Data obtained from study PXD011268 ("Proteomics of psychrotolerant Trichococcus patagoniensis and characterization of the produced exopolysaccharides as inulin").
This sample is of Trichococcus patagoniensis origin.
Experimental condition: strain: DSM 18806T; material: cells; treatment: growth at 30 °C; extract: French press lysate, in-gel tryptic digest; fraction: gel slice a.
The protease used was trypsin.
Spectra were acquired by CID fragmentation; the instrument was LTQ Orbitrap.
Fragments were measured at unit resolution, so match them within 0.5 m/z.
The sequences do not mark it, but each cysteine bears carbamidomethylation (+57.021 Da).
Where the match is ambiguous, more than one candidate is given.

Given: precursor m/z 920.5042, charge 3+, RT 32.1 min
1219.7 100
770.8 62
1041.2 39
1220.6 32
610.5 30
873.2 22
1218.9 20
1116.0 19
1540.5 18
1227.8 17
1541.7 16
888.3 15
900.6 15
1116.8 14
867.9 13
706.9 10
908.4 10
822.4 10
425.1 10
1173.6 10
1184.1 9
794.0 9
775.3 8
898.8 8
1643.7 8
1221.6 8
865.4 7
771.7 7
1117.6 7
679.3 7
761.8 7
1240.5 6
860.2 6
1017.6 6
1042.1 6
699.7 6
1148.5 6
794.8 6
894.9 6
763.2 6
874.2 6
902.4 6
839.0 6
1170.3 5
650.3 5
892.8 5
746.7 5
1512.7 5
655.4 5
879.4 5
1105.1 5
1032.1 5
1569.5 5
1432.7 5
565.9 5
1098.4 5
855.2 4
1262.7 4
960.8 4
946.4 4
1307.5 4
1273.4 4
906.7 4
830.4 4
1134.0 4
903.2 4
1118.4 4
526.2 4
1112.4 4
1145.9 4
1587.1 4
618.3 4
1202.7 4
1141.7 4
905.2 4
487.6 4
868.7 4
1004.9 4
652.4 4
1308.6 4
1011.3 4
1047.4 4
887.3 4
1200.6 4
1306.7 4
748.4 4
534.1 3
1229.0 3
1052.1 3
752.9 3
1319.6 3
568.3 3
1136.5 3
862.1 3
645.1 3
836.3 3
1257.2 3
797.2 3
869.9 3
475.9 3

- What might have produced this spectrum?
  * AAYSTGKPALGVGPGNVPAYIEKSANVK: 99%

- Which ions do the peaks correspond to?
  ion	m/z
y11	1219.7
b17^2	770.8
y21^2	1041.2
y11 13C	1220.6
y11^2	610.5
y26^3	873.2
y25-18^2 or y25-17^2	1218.9
b17	1540.5
y25^2	1227.8
b17 13C	1541.7
y8	888.3
y18^2	900.6
y16^2	822.4
b13	1173.6
y24^2	1184.1
y15^2	794.0
y7	775.3
y16	1643.7
b7	679.3
y22^2	1105.1
y13	1432.7
b12-18	1098.4
b25^2	1200.6

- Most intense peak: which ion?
  The peak at m/z 1219.7 is assigned to y11, which represents the last 11 residues (PAYIEKSANVK), charge 1+.

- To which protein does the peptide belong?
  Aldehyde-alcohol dehydrogenase (C8U37_1337, A0A2T5I843), residues 213 to 240.

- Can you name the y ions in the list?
  y7, y8, y11, y13, y15, y16, y18, y21, y22, y24, y25 and y26.

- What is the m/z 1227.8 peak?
  m/z 1227.8 represents y25^2, namely the last 25 residues (STGKPALGVGPGNVPAYIEKSANVK), charge 2+.